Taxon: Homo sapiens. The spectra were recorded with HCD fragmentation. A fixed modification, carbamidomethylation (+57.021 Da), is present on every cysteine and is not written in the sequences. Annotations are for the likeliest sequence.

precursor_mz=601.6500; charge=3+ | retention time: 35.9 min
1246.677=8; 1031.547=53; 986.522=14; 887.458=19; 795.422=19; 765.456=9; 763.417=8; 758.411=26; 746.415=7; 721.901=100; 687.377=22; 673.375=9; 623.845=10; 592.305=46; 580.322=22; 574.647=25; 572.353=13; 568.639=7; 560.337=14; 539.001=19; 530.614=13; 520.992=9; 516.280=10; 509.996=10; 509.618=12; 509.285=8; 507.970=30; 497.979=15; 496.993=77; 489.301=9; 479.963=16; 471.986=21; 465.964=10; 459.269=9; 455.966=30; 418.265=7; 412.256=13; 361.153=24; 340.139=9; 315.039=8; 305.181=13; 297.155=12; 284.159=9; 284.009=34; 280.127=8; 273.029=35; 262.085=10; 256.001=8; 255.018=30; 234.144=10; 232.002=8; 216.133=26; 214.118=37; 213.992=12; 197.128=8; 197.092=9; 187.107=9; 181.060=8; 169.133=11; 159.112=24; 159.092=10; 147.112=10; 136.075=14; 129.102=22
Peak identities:
147.112 y1 +K
234.144 y2 +S
305.181 y3 +A
418.265 y4 +I
489.301 y5 +A
560.337 y6 +A
746.415 y7 +W
1031.547 y10 +PTS
516.280 y10^2
580.322 y11^2 +K
1246.677 y12 +S
623.845 y12^2
673.375 y13^2 +V
721.901 y14^2 +P
795.422 y15^2 +M[+15.9949]
530.614 y15^3
214.118 b2 +VN
361.153 b3 +M[+15.9949]
129.102 y1-18
216.133 y2-18
763.417 y15-64^2
197.092 b2-17
297.155 b3-64
284.159 internal PVS
412.256 internal PVSK
159.092 imm(W)
Best hit: VNM[+15.9949]PVSKPTSWAAIASK (secure)
Chemical formula: C80H131N21O24S | Error: -6.4 ppm | Explained intensity: 41% | Backbone bonds with an ion: 13 of 16 | Protein: YTH domain-containing family protein 1 (YTHDF1, Q9BYJ9) | Protein positions: 224-240 | Precursor neutral mass: 1801.928 Da